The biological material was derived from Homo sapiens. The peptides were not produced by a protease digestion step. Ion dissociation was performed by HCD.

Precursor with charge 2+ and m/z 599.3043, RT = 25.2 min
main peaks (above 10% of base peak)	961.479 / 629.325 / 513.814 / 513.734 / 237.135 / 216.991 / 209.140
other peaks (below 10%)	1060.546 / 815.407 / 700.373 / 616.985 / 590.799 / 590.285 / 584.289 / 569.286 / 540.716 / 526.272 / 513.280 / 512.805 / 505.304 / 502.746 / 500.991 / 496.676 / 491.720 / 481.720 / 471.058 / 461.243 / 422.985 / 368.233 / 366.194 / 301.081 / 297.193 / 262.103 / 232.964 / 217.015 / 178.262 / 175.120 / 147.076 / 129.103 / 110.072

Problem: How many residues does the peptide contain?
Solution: Peptide length = 11 residues.

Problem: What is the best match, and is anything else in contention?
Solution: HVFGQPAKADQ [0.99]

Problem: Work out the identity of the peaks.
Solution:
110.072	immonium H
147.076	y_1
209.140	a_2
237.135	b_2
262.103	y_2
297.193	internal PAK
366.194	b_3-18
368.233	internal PAKA
461.243	y_4
526.272	b_10(2+)
569.286	b_5
590.799	prec-17(2+)
629.325	y_6
961.479	y_9
1060.546	y_10

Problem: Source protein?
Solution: Coronin-1A (CORO1A, P31146), residues 13 to 23.

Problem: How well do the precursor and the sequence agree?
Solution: The calculated m/z comes out at 599.3042, for an error of +0.2 ppm.

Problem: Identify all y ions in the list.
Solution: y1, y2, y4, y6, y9 and y10.